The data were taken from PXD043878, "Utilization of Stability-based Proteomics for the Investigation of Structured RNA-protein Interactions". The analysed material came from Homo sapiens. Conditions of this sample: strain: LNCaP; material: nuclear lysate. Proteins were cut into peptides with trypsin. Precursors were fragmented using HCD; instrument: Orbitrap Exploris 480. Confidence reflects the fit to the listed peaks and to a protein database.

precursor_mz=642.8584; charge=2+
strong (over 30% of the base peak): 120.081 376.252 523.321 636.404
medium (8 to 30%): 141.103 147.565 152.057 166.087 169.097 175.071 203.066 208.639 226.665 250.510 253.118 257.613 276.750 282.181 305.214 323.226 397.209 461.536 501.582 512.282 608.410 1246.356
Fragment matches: [(120.081, "immonium F"), (141.103, "internal-PA-CO"), (166.087, "y1"), (169.097, "internal-PA"), (175.071, "internal-DS-CO"), (203.066, "internal-DS"), (253.118, "y2"), (282.181, "internal-IPA"), (305.214, "tag ion"), (376.252, "b1"), (397.209, "internal-PAID"), (523.321, "b2"), (608.410, "a3"), (636.404, "b3")]
Suggested sequence: [TMTpro]-AFIPAIDSF (near certain, 98%)
Modified residues: a TMTpro tag on the N-terminus; Molecular formula: C56[13C]7H94N10[15N]2O16; Calculated mass: 1283.7086 Da; Error: -5.0 ppm; Intensity explained: 79%; Bond coverage: 5 of 8; From protein: 116 kDa U5 small nuclear ribonucleoprotein component (EFTUD2, Q15029); Protein positions: 873-881; Organism: Homo sapiens; Termini: one end was not made by the enzyme; Stretches of unproven order: P4-D7